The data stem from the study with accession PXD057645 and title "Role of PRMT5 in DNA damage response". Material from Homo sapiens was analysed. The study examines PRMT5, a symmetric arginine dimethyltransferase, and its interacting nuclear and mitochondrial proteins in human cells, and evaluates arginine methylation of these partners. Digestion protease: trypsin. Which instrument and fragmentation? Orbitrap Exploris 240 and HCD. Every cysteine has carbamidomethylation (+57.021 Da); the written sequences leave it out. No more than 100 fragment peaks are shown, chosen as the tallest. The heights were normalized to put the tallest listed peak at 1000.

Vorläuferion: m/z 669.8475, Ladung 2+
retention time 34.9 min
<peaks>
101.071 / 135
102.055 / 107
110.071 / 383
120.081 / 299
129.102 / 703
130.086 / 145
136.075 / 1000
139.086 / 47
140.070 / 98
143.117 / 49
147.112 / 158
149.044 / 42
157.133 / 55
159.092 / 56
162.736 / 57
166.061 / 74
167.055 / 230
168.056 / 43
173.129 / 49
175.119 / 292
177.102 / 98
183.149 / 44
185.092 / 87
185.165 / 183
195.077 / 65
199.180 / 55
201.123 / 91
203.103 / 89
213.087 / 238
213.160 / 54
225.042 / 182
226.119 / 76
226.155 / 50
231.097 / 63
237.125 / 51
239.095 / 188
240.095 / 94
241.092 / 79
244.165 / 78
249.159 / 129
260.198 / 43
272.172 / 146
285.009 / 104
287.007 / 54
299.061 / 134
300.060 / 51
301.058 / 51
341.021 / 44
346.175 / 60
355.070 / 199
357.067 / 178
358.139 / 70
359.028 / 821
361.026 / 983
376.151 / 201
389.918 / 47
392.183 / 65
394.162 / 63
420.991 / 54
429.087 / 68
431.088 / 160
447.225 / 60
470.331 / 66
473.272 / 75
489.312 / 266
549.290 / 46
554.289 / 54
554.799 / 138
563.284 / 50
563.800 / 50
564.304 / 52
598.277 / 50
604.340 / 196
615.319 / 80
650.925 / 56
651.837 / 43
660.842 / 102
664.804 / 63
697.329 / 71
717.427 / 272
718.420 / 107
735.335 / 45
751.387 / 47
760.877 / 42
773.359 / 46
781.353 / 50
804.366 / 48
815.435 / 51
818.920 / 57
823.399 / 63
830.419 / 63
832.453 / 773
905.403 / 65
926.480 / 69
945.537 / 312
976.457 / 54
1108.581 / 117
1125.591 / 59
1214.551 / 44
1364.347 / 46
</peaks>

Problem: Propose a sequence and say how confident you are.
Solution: ETYLDLDSKVR
Probability: 99%

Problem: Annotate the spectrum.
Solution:
102.055: a1
136.075: immonium Y
175.119: y1
203.103: a2
213.087: b2-H2O
231.097: b2
376.151: b3-H2O
392.183: int YLD
394.162: b3
473.272: y8²⁺
489.312: y4
554.799: y9²⁺
604.340: y5
660.842: precursor-H2O²⁺
717.427: y6
815.435: y7-NH3
832.453: y7
945.537: y8

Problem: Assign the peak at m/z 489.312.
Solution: The signal at m/z 489.312 is annotated y4: the last 4 residues (SKVR), charge 1+.

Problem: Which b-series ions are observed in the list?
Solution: b2 and b3.

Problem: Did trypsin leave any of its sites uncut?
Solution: The missed-cleavage count is 1, with no cut after K9.